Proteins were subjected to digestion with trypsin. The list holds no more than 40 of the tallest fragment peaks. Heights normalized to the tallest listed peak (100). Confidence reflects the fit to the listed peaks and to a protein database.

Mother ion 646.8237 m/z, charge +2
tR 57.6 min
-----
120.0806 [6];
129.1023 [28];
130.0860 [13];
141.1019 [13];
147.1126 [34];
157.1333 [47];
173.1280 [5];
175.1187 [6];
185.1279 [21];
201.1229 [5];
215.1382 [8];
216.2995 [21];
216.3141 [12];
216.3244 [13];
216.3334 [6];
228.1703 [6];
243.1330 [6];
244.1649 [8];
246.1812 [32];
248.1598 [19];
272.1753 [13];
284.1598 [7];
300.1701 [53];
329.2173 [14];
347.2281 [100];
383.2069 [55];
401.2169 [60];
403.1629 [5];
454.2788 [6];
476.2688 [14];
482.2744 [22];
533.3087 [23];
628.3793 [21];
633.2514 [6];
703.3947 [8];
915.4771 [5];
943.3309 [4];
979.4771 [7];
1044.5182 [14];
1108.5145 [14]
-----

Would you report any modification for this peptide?
Yes. On the peptide: oxidation on M5.

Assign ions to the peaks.
147.1126 y1, 248.1598 y2, 347.2281 y3, 476.2688 y4, 703.3947 y6, 979.4771 y8, 1108.5145 y9, 185.1279 b2, 129.1023 y1-18, 130.0860 y1-17, 329.2173 y3-18, 915.4771 y8-64, 1044.5182 y9-64, 157.1333 a2

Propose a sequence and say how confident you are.
ALEEM[+15.9949]NIEVTK, high, 99%

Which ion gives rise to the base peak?
The peak at m/z 347.2281 is the ion y3, which here means the last 3 residues (VTK), charge 1+.

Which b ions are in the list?
b2.

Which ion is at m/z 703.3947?
The m/z 703.3947 peak is y6, meaning the last 6 residues (NIEVTK), charge 1+.

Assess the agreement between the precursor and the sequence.
The expected m/z is 646.8238, making the error -0.1 ppm.